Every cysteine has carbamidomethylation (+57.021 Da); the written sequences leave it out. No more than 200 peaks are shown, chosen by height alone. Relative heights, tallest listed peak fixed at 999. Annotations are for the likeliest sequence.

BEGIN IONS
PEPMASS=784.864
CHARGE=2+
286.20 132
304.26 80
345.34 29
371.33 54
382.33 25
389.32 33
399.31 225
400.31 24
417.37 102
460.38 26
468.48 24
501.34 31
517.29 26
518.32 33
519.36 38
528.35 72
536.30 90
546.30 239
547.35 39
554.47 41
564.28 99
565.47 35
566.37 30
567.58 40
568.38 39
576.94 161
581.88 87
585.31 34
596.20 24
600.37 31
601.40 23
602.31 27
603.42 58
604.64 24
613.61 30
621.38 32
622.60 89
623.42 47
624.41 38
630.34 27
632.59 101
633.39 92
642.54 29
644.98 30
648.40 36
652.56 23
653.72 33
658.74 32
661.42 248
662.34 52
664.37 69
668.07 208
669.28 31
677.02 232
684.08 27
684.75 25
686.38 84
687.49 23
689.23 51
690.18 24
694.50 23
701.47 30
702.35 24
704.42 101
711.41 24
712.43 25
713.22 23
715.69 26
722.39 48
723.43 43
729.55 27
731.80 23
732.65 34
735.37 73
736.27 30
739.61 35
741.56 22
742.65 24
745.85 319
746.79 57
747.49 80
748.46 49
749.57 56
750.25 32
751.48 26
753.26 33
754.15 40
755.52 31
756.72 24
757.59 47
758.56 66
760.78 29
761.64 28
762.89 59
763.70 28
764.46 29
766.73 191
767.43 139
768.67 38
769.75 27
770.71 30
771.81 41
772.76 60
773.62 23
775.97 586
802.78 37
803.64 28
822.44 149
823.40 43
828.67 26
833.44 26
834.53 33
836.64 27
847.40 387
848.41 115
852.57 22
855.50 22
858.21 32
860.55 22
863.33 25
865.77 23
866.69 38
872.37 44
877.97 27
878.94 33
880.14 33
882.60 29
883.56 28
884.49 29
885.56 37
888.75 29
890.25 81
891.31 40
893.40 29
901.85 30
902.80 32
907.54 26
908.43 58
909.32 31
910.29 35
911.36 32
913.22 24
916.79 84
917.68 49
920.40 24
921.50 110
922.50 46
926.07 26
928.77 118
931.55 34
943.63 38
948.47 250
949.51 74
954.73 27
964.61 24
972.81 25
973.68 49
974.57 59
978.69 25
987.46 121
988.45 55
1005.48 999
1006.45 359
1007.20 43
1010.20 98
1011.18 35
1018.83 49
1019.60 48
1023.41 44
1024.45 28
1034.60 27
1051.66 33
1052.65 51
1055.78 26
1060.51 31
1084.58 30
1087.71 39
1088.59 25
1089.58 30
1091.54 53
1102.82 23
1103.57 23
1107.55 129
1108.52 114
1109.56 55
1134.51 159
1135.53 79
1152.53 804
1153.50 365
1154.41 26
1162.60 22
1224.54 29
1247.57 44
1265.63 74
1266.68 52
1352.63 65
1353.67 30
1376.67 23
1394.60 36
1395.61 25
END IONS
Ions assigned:
286.20  y2-H2O or b3-H2O
304.26  y2 or b3
399.31  y3-H2O or b4-H2O
417.37  y3 or b4
536.30  a5
546.30  y4 or b5-H2O
564.28  b5
565.47  b5 M+1
576.94  y9++
621.38  b6
661.42  y5
662.34  y5 M+1
668.07  y11-H2O++
677.02  y11++
704.42  b7-H2O
722.39  b7
775.97  prec-H2O++
847.40  y6
848.41  y6 M+1
908.43  b8
909.32  b8 M+1
948.47  y7
949.51  y7 M+1
987.46  y8-H2O
1005.48  y8
1006.45  y8 M+1
1023.41  b9
1024.45  b9 M+1
1134.51  b10-H2O or y9-H2O
1152.53  y9
1153.50  y9 M+1
1352.63  y11
1353.67  y11 M+1
1394.60  b12
1395.61  b12 M+1
Rank 1: SESIFGTWDELER, very strong
Chemical formula: C69H101N17O25; Share of listed intensity explained: 48%; Measured neutral mass: 1567.713 Da

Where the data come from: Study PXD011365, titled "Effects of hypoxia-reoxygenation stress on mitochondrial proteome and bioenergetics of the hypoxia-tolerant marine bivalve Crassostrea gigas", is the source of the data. organism=Magallana gigas. Conditions of this sample: material: gill mitochondria; extract: phosphoprotein-enriched mitochondrial proteins. Digest: trypsin. Low-resolution MS/MS; allow 0.5 m/z on fragment masses.